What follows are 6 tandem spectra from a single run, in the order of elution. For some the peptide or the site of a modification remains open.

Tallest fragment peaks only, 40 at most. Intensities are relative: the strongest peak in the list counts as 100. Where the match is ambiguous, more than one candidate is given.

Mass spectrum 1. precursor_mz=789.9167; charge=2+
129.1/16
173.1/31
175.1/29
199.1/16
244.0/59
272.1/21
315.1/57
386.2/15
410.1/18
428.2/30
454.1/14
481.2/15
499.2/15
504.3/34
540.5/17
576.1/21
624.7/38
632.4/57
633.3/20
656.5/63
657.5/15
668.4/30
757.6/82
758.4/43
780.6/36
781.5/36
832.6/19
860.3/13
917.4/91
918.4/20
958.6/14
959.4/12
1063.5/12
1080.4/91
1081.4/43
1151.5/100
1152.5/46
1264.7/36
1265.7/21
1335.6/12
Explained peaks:
y1	175.1
y5	504.3
y6	632.4
y8	860.3
y9	917.4
y10	1080.4
y11	1151.5
y12	1264.7
y13	1335.6
y13++	668.4
b2	173.1
b3	244.0
b4	315.1
b5	428.2
b6	499.2
y2-NH3	272.1
y10-NH3	1063.5
b5-H2O	410.1
b6-H2O	481.2
p-H2O++	780.6
y6 isotope	633.3
y9 isotope	918.4
y10 isotope	1081.4
y11 isotope	1152.5
y12 isotope	1265.7
Ranked matches:
* TAAALAYGLDKGTGNR (0.99)
Backbone bonds with an ion: 10 of 15; Peptide ends: one end was not made by the enzyme; Stretches of unproven order: T1-A2, L9-D10, G12-N15

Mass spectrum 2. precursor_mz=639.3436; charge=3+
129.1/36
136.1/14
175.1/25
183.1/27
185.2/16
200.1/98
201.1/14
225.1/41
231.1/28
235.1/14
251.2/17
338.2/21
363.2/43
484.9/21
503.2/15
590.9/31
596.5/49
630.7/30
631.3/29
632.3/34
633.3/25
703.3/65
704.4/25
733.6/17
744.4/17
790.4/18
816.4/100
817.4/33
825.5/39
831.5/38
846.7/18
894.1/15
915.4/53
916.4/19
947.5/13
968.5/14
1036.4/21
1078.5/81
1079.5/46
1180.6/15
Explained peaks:
y1	175.1
y5	631.3
y6	744.4
y7	831.5
y8	968.5
y8++	484.9
y10	1180.6
y10++	590.9
y14++	825.5
y15++	894.1
y15+++	596.5
b8	947.5
Ranked matches:
* KHLEINPDHSIIETLR as its M+1 isotope (0.60)
* KHLEIN[Deamidated]PDHSIIETLR (0.15)
* none of these (0.25)

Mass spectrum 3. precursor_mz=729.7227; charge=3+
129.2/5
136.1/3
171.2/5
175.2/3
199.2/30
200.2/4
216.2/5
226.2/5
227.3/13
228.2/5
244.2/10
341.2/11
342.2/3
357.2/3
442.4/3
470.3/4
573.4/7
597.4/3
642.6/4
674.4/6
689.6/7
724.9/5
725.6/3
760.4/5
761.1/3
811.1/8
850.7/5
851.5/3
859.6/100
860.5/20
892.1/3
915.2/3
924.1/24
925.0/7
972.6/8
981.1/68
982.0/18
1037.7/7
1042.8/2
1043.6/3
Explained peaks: nothing assigned
Ranked matches: unidentified

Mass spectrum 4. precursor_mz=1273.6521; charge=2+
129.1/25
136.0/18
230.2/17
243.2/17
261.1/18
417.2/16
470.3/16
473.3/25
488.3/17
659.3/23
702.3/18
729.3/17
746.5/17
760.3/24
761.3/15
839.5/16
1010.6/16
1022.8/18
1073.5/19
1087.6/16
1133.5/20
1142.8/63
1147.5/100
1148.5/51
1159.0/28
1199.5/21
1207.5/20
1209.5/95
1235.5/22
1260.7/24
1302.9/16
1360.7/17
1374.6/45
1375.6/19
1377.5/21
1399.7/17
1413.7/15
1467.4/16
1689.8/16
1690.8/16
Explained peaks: nothing assigned
Ranked matches: unassigned

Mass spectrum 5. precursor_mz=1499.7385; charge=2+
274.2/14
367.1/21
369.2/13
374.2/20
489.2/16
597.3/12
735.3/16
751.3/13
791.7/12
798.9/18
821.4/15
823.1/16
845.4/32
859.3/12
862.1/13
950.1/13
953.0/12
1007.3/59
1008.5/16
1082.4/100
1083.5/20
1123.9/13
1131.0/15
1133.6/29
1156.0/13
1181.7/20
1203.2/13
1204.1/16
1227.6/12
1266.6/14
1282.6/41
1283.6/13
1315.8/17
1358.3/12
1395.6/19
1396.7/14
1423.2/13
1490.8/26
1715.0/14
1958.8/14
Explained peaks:
y3	374.2
y4	489.2
y6	751.3
y9	1082.4
y10	1181.7
y11	1282.6
y12	1395.6
y22++	1227.6
b7	821.4
b9	1007.3
p-H2O++	1490.8
b9 isotope	1008.5
y9 isotope	1083.5
y11 isotope	1283.6
y12 isotope	1396.7
Ranked matches:
* KTAEDYLGEPVTEAVITVPAYFN[Deamidated]DAQR (0.90)
Backbone bonds with an ion: 10 of 26; Stretches of unproven order: K1-D5, Y6-L7, G8-E9, P10-V15, P19-Y21, F22-N23, A25-R27

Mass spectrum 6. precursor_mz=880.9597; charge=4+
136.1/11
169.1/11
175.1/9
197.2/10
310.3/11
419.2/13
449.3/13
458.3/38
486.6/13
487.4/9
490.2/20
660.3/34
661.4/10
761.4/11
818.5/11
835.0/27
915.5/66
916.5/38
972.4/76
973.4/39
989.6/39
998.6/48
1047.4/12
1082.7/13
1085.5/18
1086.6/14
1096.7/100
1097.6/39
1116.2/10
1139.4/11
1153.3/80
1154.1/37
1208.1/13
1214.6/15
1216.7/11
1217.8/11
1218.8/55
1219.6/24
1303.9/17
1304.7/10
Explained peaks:
y1	175.1
y3	419.2
y4	490.2
y6	660.3
y7	761.4
y8	818.5
y9	915.5
y9++	458.3
y10	972.4
y10++	486.6
y11	1085.5
y12	1216.7
b14++	835.0
b17++	998.6
b18++	1047.4
b19++	1096.7
b20++	1153.3
b21++	1218.8
b23++	1303.9
b17-H2O++	989.6
y22-H2O++ or b31+++	1116.2
y6 isotope	661.4
y9 isotope	916.5
y10 isotope	973.4
y11 isotope	1086.6
Ranked matches:
* VFIEHNDNFRLPAN[Deamidated]PETPVIMIGPGTGIAPFR (0.35)
* VFIEHN[Deamidated]DNFRLPANPETPVIMIGPGTGIAPFR (0.30)
* VFIEHNDN[Deamidated]FRLPANPETPVIMIGPGTGIAPFR (0.25)

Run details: Proteins were cut into peptides with trypsin. Acquired on Orbitrap Fusion with HCD. Fragment tolerance: 0.5 m/z.